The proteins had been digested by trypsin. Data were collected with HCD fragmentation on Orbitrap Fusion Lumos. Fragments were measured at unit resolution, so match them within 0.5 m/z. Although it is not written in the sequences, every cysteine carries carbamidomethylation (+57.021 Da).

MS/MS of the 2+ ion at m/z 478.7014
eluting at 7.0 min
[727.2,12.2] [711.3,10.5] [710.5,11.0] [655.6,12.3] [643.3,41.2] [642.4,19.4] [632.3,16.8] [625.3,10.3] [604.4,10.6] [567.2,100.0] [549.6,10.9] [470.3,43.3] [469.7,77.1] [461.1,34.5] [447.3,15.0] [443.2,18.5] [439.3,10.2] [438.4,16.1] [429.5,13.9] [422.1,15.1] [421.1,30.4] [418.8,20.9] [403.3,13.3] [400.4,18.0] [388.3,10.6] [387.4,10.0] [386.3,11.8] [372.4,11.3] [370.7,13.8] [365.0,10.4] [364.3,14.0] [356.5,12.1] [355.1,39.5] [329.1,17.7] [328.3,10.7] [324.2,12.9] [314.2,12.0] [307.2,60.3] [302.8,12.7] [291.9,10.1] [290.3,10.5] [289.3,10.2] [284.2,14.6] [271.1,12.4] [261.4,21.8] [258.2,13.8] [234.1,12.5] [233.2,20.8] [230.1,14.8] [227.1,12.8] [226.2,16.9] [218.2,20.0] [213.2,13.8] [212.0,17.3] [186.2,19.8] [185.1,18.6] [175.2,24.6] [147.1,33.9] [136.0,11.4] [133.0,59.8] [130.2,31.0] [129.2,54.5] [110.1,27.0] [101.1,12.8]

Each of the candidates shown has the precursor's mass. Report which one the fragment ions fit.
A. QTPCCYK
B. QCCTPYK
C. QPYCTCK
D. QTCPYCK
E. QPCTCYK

Best fit: D
Counting the matched b and y ions gives 5 for A, 2 for B, 5 for C, 8 for D and 4 for E.

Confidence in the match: secure
Assigned peaks:
| m/z | ion |
|---|---|
| 101.1 | a1 |
| 129.2 | y1-H2O |
| 136.0 | Imm-Y |
| 147.1 | y1 |
| 212.0 | b2-H2O |
| 230.1 | b2 |
| 307.2 | y2 |
| 364.3 | y5²⁺ |
| 469.7 | prec-H2O²⁺ |
| 567.2 | y4 |
| 632.3 | b5-H2O |
| 727.2 | y5 |